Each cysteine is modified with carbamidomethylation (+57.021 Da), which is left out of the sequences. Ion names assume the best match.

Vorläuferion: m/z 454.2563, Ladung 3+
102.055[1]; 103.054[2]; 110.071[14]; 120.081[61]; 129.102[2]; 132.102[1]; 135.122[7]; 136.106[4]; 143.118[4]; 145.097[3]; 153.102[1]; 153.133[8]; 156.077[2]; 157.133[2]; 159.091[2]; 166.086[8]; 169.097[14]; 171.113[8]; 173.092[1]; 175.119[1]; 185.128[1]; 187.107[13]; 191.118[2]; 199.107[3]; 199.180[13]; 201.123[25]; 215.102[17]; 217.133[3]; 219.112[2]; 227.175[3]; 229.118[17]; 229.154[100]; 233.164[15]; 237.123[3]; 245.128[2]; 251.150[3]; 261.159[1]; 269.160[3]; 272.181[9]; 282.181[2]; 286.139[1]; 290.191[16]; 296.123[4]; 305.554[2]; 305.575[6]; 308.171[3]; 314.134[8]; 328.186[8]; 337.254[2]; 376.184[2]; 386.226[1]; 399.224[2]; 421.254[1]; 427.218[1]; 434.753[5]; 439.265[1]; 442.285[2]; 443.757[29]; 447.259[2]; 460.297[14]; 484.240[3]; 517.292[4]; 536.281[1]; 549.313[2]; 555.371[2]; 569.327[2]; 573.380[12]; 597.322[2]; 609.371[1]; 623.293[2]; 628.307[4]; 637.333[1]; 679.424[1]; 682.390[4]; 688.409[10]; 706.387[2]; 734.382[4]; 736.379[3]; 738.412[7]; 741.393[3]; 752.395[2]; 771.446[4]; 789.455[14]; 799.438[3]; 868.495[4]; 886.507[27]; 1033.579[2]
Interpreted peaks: imm. H (110.071), imm. F (120.081), y(1)-H2O (135.122), y(1)-NH3 (136.106), int(IG-CO) (143.118), y(1) (153.133), int(IG) (171.113), a(2) (187.107), int(PT) (199.107), int(DL-CO) (201.123), b(2) (215.102), int(FP-CO) (217.133), int(DL) (229.118), int(LF-CO) (233.164), int(FP) (245.128), int(LH) (251.150), int(LF) (261.159), y(2)-H2O (272.181), int(DIG) (286.139), y(2) (290.191), int(PTD-H2O) (296.123), int(GLH) (308.171), int(PTD) (314.134), b(3) (328.186), int(DLF) (376.184), y(7)-H2O++ (386.226), int(DIGL) (399.224), int(IGLH) (421.254), int(PTDI) (427.218), y(8)-H2O++ (434.753), y(4)-H2O (442.285), y(8)++ (443.757), y(4) (460.297), int(PTDIG) (484.240), y(9)++ (517.292), y(5) (573.380), int(PTDIGL) (597.322), y(6) (688.409), y(7)-H2O (771.446), y(7) (789.455), y(8)-H2O (868.495), y(8) (886.507), y(9) (1033.579)
Proposed peptides:
1) VDLFPTDIGLHK[Label:13C(6)], almost certain
Elemental formula: C57[13C]6H99N15O18
Matched intensity: 63%
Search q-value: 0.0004
Source protein: Protein-glutamine gamma-glutamyltransferase 2 (Tgm2, P21981)
Position in protein: 651-662

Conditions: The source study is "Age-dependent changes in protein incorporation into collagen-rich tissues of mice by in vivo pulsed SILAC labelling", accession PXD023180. In terms of species, the sample is from Mus musculus. Male mice were fed a heavy-lysine SILAC diet for 3-week pulses at different ages (weaning to 7 weeks, with or without a 3-week light chase; 12–15 weeks; 42–45 weeks). The study measured new protein incorporation into cartilage, bone, skin and plasma to follow proteome turnover during skeletal growth and ageing. Recorded for this sample: treatment: pulsed SILAC heavy lysine diet. Enzymatic digestion was performed using trypsin. Fragmentation was carried out by HCD.